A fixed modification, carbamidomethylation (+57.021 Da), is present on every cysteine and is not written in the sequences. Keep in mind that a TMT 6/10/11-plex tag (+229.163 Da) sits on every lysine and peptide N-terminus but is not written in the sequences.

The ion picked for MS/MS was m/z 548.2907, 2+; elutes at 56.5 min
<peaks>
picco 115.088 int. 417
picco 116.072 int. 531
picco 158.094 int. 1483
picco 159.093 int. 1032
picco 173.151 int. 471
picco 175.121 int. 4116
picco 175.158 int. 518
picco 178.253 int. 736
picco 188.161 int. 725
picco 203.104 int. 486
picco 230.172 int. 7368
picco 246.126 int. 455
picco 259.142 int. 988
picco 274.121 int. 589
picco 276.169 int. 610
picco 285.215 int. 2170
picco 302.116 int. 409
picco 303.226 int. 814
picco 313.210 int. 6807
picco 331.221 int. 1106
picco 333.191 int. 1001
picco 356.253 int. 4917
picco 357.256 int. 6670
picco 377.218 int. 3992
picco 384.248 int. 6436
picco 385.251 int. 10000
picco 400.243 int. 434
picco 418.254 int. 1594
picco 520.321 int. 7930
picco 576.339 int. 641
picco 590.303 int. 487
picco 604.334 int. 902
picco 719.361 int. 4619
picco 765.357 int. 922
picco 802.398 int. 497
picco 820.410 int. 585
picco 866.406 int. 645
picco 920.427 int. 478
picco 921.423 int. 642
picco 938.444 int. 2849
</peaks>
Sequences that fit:
#1 TSWDTTR [confident, 99%]
Modified residues: only the fixed ones | Chemical formula: C44[13C]4H75N12[15N]O16 | Calculated monoisotopic mass: 1094.5559 Da | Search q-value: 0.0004 | Protein: Extracellular solute-binding protein family 5 (Dhaf_0337, B8G0Y5) | Residues: 63-69 | Measured neutral mass: 1094.567 Da
Ion assignments: y1-NH3 = 158.094; imm. W = 159.093; y1 = 175.121; intact tag = 230.172; y2-NH3 = 259.142; y2 = 276.169; a1 = 303.226; b1 = 331.221; y3 = 377.218; b2-H2O = 400.243; b2 = 418.254; a3 = 576.339; b3 = 604.334; b4 = 719.361; y6 = 765.357; b5-H2O = 802.398; b5 = 820.410

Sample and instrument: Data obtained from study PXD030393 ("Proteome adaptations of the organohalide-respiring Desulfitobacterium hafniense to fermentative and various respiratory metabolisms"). Taxonomy: Desulfitobacterium hafniense DCB-2. Sample conditions: strain: DCB-2; material: cells; extract: OFF-Gel peptide fraction; fraction: 07. Protease for the digest: trypsin. The instrument in this experiment was Orbitrap Fusion Lumos; ions were fragmented by HCD.